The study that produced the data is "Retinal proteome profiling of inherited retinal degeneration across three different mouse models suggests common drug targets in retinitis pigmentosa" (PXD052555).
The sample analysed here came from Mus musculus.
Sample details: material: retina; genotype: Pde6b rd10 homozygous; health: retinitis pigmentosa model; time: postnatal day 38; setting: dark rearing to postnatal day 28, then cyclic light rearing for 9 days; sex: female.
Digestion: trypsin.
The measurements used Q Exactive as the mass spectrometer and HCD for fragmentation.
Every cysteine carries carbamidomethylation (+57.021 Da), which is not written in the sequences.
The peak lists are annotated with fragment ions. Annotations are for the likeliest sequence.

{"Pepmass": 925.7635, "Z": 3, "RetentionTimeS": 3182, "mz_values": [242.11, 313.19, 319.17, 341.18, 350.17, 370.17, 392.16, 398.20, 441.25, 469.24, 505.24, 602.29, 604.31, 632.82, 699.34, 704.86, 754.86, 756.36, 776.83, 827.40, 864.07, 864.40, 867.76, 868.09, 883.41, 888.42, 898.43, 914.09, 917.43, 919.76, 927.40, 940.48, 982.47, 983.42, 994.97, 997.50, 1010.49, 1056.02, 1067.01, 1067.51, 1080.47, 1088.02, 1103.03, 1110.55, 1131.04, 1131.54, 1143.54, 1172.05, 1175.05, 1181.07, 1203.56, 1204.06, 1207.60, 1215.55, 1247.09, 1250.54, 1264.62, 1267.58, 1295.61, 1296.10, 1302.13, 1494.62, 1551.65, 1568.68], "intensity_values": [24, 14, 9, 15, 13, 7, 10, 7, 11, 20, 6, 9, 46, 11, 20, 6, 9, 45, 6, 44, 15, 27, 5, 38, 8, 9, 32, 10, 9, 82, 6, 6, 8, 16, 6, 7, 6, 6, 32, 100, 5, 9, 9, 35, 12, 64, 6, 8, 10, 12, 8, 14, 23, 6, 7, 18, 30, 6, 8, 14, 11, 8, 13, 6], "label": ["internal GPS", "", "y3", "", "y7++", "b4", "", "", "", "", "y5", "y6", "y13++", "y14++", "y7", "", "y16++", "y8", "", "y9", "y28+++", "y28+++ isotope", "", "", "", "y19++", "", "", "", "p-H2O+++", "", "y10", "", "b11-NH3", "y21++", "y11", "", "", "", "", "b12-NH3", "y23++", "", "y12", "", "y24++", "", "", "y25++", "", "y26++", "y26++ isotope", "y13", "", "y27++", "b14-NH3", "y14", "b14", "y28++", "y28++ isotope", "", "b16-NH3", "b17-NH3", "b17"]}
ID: QGPSGSSGERGPP[Oxidation]GP[Oxidation]MGPP[Oxidation]GLAGPPGESGR
ID confidence: 0.40
Lower-ranked matches: QGPSGSSGERGPP[Oxidation]GPM[Oxidation]GPP[Oxidation]GLAGPPGESGR (prob. 0.30); other (prob. 0.30)
Neutral mass: 2774.269 Da